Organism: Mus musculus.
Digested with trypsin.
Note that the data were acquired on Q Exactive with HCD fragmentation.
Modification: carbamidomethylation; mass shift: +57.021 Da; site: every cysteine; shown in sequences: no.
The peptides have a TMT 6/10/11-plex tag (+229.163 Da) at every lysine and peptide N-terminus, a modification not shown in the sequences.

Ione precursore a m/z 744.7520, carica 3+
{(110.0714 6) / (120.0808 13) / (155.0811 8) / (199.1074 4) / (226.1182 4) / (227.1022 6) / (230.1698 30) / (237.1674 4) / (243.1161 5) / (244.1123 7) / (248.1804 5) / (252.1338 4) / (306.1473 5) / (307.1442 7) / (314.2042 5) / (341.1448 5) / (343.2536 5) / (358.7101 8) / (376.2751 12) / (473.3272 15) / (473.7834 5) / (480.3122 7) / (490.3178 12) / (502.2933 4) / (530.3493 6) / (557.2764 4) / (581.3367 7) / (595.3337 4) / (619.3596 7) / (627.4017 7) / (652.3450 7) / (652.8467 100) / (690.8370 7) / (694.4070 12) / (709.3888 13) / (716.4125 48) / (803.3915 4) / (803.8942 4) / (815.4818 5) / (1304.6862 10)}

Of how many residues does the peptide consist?
Peptide length = 13 residues.

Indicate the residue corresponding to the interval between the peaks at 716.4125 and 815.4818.
The two peaks differ by 99.0693; this matches valine (V), residue mass 99.0684.

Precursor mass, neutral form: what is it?
The neutral mass is 2231.234 Da, from (m/z − 1.00728) × 3.

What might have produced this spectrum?
KETEGWDIVPENK, very strong

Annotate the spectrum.
- 652.85: b7++
- 716.41: y4
- 230.17: whole tag
- 709.39: b8++
- 376.28: y1
- 490.32: y2
- 1304.69: b7
- 358.71: y4++
- 619.36: y3
- 227.10: internal PE
- 473.78: b4++
- 341.14: internal PEN
- 815.48: y5
- 199.11: internal PE-CO
- 502.29: b5++
- 595.33: b6++

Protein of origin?
Aspartyl aminopeptidase (Dnpep, Q9Z2W0), residues 49 to 61; number of other genes with the same peptide: 1.